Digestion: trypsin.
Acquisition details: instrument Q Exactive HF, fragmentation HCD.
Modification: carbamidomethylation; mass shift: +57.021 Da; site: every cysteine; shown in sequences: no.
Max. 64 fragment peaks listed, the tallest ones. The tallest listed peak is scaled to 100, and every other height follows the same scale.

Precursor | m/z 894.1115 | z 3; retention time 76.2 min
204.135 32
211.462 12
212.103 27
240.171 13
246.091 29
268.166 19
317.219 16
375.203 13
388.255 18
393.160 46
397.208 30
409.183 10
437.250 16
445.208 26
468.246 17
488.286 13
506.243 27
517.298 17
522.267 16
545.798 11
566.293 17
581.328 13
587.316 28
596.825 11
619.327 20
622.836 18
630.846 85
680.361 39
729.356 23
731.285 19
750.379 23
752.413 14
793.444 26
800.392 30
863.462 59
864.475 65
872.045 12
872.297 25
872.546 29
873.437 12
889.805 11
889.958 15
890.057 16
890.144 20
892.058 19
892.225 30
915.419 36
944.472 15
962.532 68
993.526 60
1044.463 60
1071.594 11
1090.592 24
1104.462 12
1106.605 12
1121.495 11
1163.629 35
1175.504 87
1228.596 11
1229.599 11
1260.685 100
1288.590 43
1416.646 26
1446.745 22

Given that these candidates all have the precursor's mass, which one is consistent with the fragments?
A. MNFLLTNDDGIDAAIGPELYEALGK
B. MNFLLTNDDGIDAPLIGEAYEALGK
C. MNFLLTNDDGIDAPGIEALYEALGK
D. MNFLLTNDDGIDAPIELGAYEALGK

Answer: C
Totals of matched b and y ions: 14 for A, 14 for B, 18 for C and 14 for D.

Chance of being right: 0.99
Annotated peaks:
| m/z | ion |
|---|---|
| 204.14 | y2 |
| 317.22 | y3 |
| 388.26 | y4 |
| 517.30 | y5 |
| 680.36 | y6 |
| 793.44 | y7 |
| 864.48 | y8 |
| 993.53 | y9 |
| 1106.61 | y10 |
| 1163.63 | y11 |
| 1260.69 | y12 |
| 630.85 | y12^2 |
| 1446.75 | y14 |
| 246.09 | b2 |
| 393.16 | b3 |
| 506.24 | b4 |
| 619.33 | b5 |
| 1121.50 | b10 |
| 1104.46 | b10-NH3 |
| 268.17 | int PGI |
| 375.20 | int NFL |
| 397.21 | int IDAP |
| 468.25 | int PGIEA |
| 488.29 | int NFLL |
| 581.33 | int PGIEAL |